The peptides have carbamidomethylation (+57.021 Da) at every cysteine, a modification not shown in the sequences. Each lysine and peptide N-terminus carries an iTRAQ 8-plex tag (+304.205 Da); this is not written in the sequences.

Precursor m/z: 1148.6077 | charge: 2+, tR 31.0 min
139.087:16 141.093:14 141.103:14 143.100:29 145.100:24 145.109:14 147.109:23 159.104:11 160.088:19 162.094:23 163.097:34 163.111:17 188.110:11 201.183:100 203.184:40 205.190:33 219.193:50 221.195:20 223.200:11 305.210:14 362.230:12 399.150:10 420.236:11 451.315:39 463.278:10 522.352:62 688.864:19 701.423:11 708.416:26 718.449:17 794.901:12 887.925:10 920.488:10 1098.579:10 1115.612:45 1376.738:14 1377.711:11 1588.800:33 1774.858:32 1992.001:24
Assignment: GTVRPANDFNPDADAK [0.99]
Molecular formula: C85[13C]14H158N28[15N]2O32
Monoisotopic mass: 2295.2069 Da
Bonds covered: 8 of 15
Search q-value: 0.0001
Organism: Homo sapiens
Neutral mass: 2295.201 Da
Peak assignments:
* 522.352 = y2
* 1115.612 = b8
* 451.315 = y1
* 1588.800 = b12
* 1774.858 = b14
* 708.416 = y4
* 688.864 = b10^2
* 718.449 = b4
* 1376.738 = b10
* 305.210 = cleaved tag
* 362.230 = b1
* 794.901 = b12^2
* 701.423 = b4-NH3
* 887.925 = b14^2
* 399.150 = internal PDAD
* 1098.579 = b8-NH3
* 920.488 = y6
* 463.278 = b2

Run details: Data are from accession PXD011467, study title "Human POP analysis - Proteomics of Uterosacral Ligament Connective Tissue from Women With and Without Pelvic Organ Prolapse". The sample derives from Homo sapiens. Sample details: material: uterosacral ligament connective tissue. The proteins were cleaved with trypsin. Acquisition was done on Q Exactive.